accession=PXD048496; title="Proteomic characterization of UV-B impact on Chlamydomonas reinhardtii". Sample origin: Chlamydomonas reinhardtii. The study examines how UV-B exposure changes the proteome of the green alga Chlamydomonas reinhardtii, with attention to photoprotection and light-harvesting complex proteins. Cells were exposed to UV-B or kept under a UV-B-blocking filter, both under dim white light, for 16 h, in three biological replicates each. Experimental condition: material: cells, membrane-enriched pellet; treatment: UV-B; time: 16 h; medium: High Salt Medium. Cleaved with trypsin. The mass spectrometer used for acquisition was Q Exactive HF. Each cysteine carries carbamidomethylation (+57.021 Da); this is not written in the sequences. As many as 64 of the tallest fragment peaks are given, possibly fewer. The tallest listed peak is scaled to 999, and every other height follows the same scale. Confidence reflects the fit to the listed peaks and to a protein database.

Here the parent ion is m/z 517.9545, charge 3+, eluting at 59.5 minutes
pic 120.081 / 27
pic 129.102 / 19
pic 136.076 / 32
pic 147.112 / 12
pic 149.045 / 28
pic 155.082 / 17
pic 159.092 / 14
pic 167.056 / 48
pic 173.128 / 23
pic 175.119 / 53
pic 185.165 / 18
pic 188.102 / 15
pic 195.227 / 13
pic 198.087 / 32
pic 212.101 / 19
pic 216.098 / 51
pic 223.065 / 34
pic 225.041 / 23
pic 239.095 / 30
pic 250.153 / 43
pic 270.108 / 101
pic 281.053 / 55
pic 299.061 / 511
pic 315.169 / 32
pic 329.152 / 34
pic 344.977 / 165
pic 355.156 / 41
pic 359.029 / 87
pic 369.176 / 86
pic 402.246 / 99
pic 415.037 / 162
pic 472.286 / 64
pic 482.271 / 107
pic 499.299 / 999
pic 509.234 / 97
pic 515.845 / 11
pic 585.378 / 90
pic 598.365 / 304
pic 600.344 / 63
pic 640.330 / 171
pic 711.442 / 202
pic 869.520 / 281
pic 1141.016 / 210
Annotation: 499.299 y5; 598.365 y6; 869.520 y9; 711.442 y7; 482.271 y5-NH3; 270.108 PGD internal; 402.246 y4; 369.176 VPGD internal; 175.119 y1; 216.098 b2; 250.153 y5++; 315.169 b3; 198.087 b2-H2O; 212.101 PGG internal; 155.082 PG internal; 188.102 a2
Putative peptide: NTVPGDVSALVPGGLR
Assignment confidence: 99%
Monoisotopic mass: 1550.8417 Da | Precursor mass error: +0.0 ppm | Intensity explained: 54% | Cleavages seen: 8 of 15 | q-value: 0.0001 | Protein match: Serine hydroxymethyltransferase (shmt, Q8W4V3) | Protein positions: 422-437 | Order not shown by the fragments: N1-T2, P4-V7, S8-A9, G13-L15